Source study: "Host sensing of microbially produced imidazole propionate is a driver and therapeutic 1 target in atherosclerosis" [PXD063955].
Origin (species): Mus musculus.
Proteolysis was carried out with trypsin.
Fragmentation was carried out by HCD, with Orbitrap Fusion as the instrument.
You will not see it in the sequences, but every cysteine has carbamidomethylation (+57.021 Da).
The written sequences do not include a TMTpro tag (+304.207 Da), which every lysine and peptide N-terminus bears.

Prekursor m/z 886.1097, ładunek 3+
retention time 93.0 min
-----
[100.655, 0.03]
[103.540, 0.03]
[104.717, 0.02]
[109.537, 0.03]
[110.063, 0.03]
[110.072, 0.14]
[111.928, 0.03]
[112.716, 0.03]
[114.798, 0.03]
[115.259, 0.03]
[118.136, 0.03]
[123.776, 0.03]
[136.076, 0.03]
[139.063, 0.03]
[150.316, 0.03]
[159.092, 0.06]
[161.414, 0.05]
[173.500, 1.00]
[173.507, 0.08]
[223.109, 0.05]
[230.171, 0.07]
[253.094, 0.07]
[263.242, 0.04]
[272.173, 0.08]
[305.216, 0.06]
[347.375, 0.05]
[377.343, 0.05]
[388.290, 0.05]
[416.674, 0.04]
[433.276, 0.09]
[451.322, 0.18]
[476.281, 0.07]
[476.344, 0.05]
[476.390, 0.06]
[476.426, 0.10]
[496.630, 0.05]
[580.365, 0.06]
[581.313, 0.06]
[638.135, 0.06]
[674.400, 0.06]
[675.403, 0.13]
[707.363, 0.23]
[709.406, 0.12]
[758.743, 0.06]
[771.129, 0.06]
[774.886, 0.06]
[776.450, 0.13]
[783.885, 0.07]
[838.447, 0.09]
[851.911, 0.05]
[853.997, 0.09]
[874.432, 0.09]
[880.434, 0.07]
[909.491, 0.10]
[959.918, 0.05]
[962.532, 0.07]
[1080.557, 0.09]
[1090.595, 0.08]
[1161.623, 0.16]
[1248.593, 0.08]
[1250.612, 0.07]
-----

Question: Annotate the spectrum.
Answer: y1 (451.322), y2 (580.365), y3 (709.406), y4 (838.447), y5 (909.491), y7 (1080.557), y11^2 (783.885), b1 (433.276), b3 (675.403), b4 (776.450), b5 (962.532), b6 (1090.595), b7 (1161.623), b9^2 (707.363), b12^2 (874.432), precursor-NH3^3 (880.434), imm. H (110.072), imm. Y (136.076), imm. W (159.092), tag ion (305.216)

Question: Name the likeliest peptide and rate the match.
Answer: {"QLETWQAHDYGNAEEEK": "secure, 99%"}

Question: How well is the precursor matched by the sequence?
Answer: Computed m/z 886.1093, giving +0.4 ppm error.

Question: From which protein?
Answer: Midasin (Mdn1, A2ANY6), residues 5284 to 5300.

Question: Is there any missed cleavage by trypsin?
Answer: The peptide contains none.

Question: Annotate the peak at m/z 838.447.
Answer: That's y4 at m/z 838.447, in other words the last 4 residues (EEEK), charge 1+.